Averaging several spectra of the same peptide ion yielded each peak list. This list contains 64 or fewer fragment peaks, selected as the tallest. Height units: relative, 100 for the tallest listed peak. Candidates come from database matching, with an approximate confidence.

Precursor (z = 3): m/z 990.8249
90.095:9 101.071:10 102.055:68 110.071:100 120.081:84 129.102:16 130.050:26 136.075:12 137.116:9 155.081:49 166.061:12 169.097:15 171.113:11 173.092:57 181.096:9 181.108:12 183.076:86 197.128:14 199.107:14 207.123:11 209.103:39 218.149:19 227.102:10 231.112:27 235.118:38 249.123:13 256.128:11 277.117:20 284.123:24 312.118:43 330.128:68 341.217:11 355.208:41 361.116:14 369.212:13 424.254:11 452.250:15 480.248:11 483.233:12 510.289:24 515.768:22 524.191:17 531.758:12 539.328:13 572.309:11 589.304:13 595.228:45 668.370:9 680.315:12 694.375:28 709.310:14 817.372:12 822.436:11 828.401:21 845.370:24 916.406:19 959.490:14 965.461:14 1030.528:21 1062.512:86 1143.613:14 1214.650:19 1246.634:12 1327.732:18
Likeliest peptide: EAEFPT(ac)GIM(ox)LQQHAIAIPHC(cam)EAIHAK
Confidence in the match: very likely, 90%
Next best: -
Calculated monoisotopic mass: 2969.4528 Da; Intensity explained: 63%
Fragment assignments: 101.071 is imm(Q), 102.055 is a1+, 110.071 is imm(H), 120.081 is imm(F), 129.102 is y1-H2O+, 171.113 is internal GI, 173.092 is a2+, 181.108 is internal HA-CO, 183.076 is b2-H2O+, 207.123 is internal PH-CO, 209.103 is internal HA, 218.149 is y2+, 235.118 is internal PH, 249.123 is internal EF-CO, 277.117 is internal EF, 312.118 is b3-H2O+, 330.128 is b3+, 355.208 is y3+, 361.116 is internal C(cam)EA, 483.233 is y8++, 524.191 is internal PHC(cam)E, 531.758 is y9++, 539.328 is y5+, 595.228 is internal PHC(cam)EA, 668.370 is y6+, 828.401 is y7+, 965.461 is y8+, 1062.512 is y9+, 1246.634 is y11+

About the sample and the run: The sample material stems from Escherichia coli. The technique used to fragment the peptides was HCD.